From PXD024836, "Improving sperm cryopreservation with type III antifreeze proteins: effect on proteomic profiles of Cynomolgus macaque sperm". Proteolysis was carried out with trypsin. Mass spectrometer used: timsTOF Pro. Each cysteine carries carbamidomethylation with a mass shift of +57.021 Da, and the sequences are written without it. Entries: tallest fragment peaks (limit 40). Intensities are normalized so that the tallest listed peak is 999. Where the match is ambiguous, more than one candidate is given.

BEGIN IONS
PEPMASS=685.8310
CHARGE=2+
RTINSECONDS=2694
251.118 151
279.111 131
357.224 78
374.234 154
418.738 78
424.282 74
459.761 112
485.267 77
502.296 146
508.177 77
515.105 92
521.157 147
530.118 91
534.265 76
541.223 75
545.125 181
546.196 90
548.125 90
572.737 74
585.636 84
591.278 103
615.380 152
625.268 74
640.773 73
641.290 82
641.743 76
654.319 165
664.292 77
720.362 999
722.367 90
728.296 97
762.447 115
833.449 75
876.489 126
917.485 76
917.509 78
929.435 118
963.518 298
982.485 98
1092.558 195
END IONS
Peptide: MFESNFIQINK (prob. 0.99)
PTMs: none; Chemical formula: C62H95N15O18S; Precursor error: -16.5 ppm; Bond coverage: 7 of 10; Peptide ends: one end was not made by the enzyme; Stretches of unproven order: M1-F2, I9-K11
Ion assignments: 251.118 -> a2, 374.234 -> y3, 485.267 -> y4-NH3, 502.296 -> y4, 615.380 -> y5, 762.447 -> y6, 876.489 -> y7, 963.518 -> y8, 1092.558 -> y9